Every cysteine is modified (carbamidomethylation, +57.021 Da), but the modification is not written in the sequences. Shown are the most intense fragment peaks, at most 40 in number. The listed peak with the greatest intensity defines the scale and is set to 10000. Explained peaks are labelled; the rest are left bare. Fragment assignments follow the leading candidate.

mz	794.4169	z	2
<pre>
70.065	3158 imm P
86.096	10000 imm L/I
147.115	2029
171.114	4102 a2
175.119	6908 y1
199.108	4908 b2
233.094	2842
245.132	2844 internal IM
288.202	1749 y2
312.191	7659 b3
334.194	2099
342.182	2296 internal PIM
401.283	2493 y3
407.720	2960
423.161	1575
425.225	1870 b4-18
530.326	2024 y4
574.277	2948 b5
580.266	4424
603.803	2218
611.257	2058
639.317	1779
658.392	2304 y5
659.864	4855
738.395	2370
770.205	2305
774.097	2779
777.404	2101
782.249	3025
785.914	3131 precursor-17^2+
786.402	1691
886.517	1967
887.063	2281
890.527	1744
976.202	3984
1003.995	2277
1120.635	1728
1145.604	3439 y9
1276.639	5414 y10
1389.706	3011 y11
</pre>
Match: TPIMMENIQELIR (very high, 99%)
Modifications: none
Calculated monoisotopic mass: 1586.8160 Da
Mass error: +2.0 ppm
Share of listed intensity explained: 56%
Source protein: Acrosin-binding protein (ACRBP, A0A9L0R2I4)
Taxon: Equus caballus
Precursor neutral mass: 1586.819 Da
Residues the ladder does not order: T1-P2, E6-I8

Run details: Peptides were generated by digestion with trypsin. Spectra were acquired by CID fragmentation.